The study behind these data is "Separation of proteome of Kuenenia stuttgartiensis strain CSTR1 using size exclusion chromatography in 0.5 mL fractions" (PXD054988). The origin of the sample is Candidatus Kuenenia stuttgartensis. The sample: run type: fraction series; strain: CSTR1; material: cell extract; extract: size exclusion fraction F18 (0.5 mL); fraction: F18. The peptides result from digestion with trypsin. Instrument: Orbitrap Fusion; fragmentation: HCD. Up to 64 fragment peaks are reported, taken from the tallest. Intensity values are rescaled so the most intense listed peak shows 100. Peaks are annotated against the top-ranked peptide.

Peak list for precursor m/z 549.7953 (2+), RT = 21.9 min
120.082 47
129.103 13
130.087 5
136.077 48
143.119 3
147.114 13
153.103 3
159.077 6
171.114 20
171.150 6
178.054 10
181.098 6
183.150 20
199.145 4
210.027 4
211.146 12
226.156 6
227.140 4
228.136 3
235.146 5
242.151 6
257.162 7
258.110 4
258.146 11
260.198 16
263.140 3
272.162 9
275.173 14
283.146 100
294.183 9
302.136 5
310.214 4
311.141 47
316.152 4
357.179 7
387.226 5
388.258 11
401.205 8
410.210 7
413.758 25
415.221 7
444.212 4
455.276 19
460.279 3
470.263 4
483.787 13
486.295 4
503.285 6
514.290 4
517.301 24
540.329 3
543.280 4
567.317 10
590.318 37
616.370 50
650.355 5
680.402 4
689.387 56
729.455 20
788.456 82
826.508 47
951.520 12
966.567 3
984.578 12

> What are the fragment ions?
y1 +K = 147.11; y2 +Q = 275.17; y3 +I = 388.26; y4 +D = 503.29; y5 +S = 590.32; y6 +V = 689.39; y7 +V = 788.46; y8 +Y = 951.52; b2 +FY = 311.14; b3 +V = 410.21; y1-H2O = 129.10; y1-NH3 = 130.09; y2-H2O = 257.16; y2-NH3 = 258.15; a2 = 283.15; int. VV-CO = 171.15; int. VV = 199.15; int. YV-CO = 235.15; int. IQ = 242.15; int. YV = 263.14; int. VSD = 302.14; int. SDI = 316.15; int. DIQ = 357.18; int. VVSD = 401.21; int. VSDI = 415.22; int. SDIQ = 444.21; F immonium = 120.08; Y immonium = 136.08

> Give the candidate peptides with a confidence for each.
1. FYVVSDIQK	secure, 99%

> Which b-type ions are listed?
b2 and b3.